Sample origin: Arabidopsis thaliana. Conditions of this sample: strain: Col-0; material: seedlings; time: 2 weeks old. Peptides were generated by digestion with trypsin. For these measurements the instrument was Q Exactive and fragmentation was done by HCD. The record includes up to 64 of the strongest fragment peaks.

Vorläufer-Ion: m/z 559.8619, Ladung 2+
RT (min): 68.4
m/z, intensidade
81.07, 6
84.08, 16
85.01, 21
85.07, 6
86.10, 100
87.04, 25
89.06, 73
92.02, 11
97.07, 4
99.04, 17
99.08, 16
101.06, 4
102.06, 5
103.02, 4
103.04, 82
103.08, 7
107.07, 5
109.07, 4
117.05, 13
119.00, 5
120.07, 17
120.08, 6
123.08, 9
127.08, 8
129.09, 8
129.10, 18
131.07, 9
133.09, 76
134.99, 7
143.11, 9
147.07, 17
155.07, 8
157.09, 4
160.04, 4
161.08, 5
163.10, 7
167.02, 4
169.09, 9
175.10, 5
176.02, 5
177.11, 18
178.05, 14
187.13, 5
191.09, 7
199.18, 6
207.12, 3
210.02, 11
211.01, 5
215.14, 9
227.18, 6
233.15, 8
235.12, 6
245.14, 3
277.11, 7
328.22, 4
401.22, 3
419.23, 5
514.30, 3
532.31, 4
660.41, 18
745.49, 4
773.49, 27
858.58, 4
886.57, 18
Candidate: KLGFTIILLT (prob. 70%); alternatively something else (prob. 30%)
Observed mass: 1117.709 Da
Ion assignments: 120.07 [y_1], 233.15 [y_2], 660.41 [b_6], 773.49 [b_7], 886.57 [b_8], 102.06 [y_1-H2O], 215.14 [y_2-H2O], 328.22 [y_3-H2O], 745.49 [a_7], 858.58 [a_8], 419.23 [int LGFT], 84.08 [immonium K-NH3], 86.10 [immonium L/I], 120.08 [immonium F]